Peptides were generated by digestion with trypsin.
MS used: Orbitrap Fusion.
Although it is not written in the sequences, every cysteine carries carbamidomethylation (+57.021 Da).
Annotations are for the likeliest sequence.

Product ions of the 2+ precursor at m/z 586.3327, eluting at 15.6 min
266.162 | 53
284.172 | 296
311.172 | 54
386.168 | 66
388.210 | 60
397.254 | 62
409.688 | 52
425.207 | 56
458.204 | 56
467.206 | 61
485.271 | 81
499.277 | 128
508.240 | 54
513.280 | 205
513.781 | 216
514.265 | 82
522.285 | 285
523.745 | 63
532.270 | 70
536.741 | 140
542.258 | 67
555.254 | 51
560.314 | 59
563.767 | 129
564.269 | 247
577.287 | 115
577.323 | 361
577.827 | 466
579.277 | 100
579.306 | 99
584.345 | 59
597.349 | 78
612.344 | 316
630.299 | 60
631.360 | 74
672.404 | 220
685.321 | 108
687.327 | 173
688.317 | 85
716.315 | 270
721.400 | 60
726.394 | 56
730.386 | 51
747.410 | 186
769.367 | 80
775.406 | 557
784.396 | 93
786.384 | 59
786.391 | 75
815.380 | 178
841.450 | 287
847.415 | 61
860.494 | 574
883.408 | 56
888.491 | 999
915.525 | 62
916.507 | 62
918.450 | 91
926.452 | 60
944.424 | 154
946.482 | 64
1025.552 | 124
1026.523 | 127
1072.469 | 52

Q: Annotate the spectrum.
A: 284.172 y2 +HK | 397.254 y3 +L | 560.314 y4 +Y | 631.360 y5 +A | 612.344 b6 | 775.406 b7 +Y | 388.210 b7^2 | 888.491 b8 +L | 1025.552 b9 +H | 513.280 b9^2 | 266.162 y2-18 | 425.207 b4-17 | 747.410 a7 | 860.494 a8 | 577.323 prec-18^2 | 577.827 prec-17^2 | 513.781 b9^2 13C

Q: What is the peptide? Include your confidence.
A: VRDAVAYLHK
Assignment confidence: 0.95

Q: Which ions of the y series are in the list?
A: y2, y3, y4 and y5.

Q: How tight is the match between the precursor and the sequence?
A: The calculated m/z comes out at 586.3327, for an error of -0.1 ppm.